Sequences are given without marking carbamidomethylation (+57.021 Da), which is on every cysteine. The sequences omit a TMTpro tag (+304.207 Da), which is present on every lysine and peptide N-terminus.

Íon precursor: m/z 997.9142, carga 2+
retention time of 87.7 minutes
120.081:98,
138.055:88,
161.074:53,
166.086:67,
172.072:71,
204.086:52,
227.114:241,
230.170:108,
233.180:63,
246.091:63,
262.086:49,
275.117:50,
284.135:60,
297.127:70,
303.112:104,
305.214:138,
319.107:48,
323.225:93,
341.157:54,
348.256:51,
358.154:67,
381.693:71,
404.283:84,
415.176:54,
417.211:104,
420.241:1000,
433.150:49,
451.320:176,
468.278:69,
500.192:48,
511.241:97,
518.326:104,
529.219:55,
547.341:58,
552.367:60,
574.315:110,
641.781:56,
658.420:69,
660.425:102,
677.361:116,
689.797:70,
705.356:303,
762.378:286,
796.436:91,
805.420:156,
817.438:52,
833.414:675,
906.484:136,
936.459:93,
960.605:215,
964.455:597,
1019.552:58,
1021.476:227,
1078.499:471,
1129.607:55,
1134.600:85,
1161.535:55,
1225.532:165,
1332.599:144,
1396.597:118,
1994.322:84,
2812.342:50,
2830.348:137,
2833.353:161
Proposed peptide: DPGMGAMGGM(ox)GGGMGGGMF (confidence 0.99)
Molecular formula: C74[13C]7H128N20[15N]2O26S5
Monoisotopic mass: 1993.8149 Da
Error: -0.5 ppm
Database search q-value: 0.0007
Observed mass: 1993.814 Da
Residues whose order the peaks leave open: P2-G3, M14-G17
Marked peaks:
120.081:98 <immonium F>,
138.055:88 <unknown>,
161.074:53 <unknown>,
166.086:67 <y1+>,
172.072:71 <internal-GGG>,
204.086:52 <unknown>,
227.114:241 <unknown>,
230.170:108 <unknown>,
233.180:63 <unknown>,
246.091:63 <internal-GMG>,
262.086:49 <internal-GGM(ox)>,
275.117:50 <unknown>,
284.135:60 <unknown>,
297.127:70 <y2+>,
303.112:104 <internal-GGGM>,
305.214:138 <intact tag>,
319.107:48 <internal-GGM(ox)G>,
323.225:93 <unknown>,
341.157:54 <unknown>,
348.256:51 <unknown>,
358.154:67 <unknown>,
381.693:71 <unknown>,
404.283:84 <unknown>,
415.176:54 <unknown>,
417.211:104 <unknown>,
420.241:1000 <b1+>,
433.150:49 <unknown>,
451.320:176 <unknown>,
468.278:69 <unknown>,
500.192:48 <unknown>,
511.241:97 <unknown>,
518.326:104 <unknown>,
529.219:55 <unknown>,
547.341:58 <unknown>,
552.367:60 <unknown>,
574.315:110 <b3+>,
641.781:56 <unknown>,
658.420:69 <unknown>,
660.425:102 <unknown>,
677.361:116 <a4+>,
689.797:70 <unknown>,
705.356:303 <b4+>,
762.378:286 <b5+>,
796.436:91 <unknown>,
805.420:156 <a6+>,
817.438:52 <unknown>,
833.414:675 <b6+>,
906.484:136 <unknown>,
936.459:93 <a7+>,
960.605:215 <unknown>,
964.455:597 <b7+>,
1019.552:58 <unknown>,
1021.476:227 <b8+>,
1078.499:471 <b9+>,
1129.607:55 <unknown>,
1134.600:85 <unknown>,
1161.535:55 <b10-CH4SO+>,
1225.532:165 <b10+>,
1332.599:144 <b13-CH4SO+>,
1396.597:118 <b13+>,
1994.322:84 <unknown>,
2812.342:50 <unknown>,
2830.348:137 <unknown>,
2833.353:161 <unknown>

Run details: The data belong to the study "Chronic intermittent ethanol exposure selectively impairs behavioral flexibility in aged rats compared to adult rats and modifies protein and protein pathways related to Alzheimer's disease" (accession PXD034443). The sample comes from Rattus norvegicus. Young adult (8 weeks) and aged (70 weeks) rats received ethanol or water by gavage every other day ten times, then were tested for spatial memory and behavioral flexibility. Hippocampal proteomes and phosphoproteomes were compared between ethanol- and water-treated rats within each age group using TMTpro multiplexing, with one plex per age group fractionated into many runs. Sample conditions: material: hippocampus; time: aged (70 weeks old at start); tmt mix: ethanol gavage and water gavage rats; fraction: 22. The protein sample was treated with trypsin for digestion. The instrument was Q Exactive HF.